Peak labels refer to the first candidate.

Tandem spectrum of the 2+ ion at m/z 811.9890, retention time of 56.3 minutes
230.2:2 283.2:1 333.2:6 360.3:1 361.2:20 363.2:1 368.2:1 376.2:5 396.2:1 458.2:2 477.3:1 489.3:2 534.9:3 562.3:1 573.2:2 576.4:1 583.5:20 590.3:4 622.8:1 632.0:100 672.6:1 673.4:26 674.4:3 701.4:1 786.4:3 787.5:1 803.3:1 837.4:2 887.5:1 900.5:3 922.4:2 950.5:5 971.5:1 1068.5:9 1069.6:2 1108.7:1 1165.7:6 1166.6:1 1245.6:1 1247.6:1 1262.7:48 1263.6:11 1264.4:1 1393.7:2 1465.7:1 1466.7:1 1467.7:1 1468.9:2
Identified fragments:
y1: 376.2
y2: 489.3
y3: 576.4
y4: 673.4
y5: 786.4
y6: 900.5
y8: 1068.5
y8++: 534.9
y9: 1165.7
y9++: 583.5
y10: 1262.7
y10++: 632.0
b1: 361.2
b2: 458.2
b6: 837.4
b7: 950.5
a1: 333.2
y4 iso1: 674.4
y5 iso1: 787.5
y8 iso1: 1069.6
y9 iso1: 1166.6
y10 iso1: 1263.6
Proposed sequence: [TMT6plex]-MPPPANLPSLK[TMT6plex] 0.99
Mods: a TMT 6/10/11-plex tag on the N-terminus and a TMT 6/10/11-plex tag on K11; Theoretical neutral mass: 1621.9631 Da; Error: +0.2 ppm; Share of listed intensity explained: 88%; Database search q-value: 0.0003; Observed mass: 1621.963 Da; Residues whose order the peaks leave open: P4-A5

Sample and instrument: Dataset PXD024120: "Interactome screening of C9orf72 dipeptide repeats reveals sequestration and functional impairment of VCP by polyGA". The sample was obtained from Homo sapiens. Sample conditions: strain: HEK293T; material: cells; extract: streptavidin pull-down of biotinylated proteins; mixed conditions: BioID2 alone, BioID2-polyGP, -polyGA, -polyPA, -polyGR, -polyPR, pools. Protein cleavage by trypsin. Data were collected with CID fragmentation on Orbitrap Fusion Lumos. The fragment scans are low resolution (about ±0.5 m/z).